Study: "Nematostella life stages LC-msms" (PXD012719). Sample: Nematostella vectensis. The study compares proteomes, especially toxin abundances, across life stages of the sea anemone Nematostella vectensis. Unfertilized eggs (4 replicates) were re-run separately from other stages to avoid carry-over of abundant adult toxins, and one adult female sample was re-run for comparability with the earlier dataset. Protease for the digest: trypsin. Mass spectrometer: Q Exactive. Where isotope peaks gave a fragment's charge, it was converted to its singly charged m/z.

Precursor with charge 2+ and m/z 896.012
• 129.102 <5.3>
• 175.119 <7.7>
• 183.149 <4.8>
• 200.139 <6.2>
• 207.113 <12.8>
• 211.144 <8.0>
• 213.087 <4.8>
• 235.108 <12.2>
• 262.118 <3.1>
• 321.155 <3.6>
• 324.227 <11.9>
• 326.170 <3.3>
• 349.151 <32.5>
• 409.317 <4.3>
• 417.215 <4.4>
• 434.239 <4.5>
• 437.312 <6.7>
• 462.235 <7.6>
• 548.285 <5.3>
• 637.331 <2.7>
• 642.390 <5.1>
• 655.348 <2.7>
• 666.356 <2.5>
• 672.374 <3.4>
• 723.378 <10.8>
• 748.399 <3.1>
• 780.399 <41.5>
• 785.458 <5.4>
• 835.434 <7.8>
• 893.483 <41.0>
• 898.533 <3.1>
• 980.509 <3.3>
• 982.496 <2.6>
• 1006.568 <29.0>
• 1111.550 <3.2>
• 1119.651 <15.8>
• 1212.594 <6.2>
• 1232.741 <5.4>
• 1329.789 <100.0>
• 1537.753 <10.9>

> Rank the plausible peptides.
SFNLPLLILGGGGYTIR 0.99

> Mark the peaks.
1329.789 y13, 780.399 y8, 893.483 y9, 349.151 b3, 1006.568 y10, 1119.651 y11, 207.113 a2, 235.108 b2, 324.227 internal LPL, 723.378 y7, 211.144 internal LP, 175.119 y1, 462.235 b4, 437.312 internal LPLL, 1232.741 y12, 785.458 b7, 183.149 internal LP-CO, 434.239 a4, 321.155 a3, 672.374 b6, 262.118 internal FN, 898.533 b8, 655.348 b6-NH3, 666.356 y6

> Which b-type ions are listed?
b2, b3, b4, b6, b7 and b8.

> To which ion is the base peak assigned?
m/z 1329.789: y13, the last 13 residues (PLLILGGGGYTIR), charge 1+.